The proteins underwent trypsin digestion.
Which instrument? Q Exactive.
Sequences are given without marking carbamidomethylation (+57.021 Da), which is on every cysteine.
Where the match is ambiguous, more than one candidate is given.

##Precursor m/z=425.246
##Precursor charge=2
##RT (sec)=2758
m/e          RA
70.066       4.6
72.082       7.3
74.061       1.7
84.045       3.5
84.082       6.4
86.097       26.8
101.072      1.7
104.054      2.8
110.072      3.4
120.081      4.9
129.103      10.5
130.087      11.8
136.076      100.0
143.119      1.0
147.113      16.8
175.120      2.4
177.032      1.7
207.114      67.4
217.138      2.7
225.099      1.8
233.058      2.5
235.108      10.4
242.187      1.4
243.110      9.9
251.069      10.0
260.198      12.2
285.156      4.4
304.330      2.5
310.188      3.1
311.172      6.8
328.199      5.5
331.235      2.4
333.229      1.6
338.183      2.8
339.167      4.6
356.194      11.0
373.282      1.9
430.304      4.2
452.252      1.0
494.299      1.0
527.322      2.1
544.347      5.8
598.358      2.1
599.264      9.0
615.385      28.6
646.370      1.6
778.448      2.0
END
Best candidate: AYANGLIK
Chance of being right: 0.99
PTMs: none
Chemical formula: C39H64N10O11
Cleavages seen: 7 of 7
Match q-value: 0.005
Fragment ions:
84.082 K-NH3 immonium
86.097 L/I immonium
129.103 y1-H2O
130.087 y1-NH3
136.076 Y immonium
147.113 y1
207.114 a2
235.108 b2
242.187 y2-H2O
243.110 internal ANG
260.198 y2
285.156 internal NGL
356.194 internal ANGL
373.282 y3
430.304 y4
527.322 y5-NH3
544.347 y5
598.358 y6-NH3
615.385 y6
778.448 y7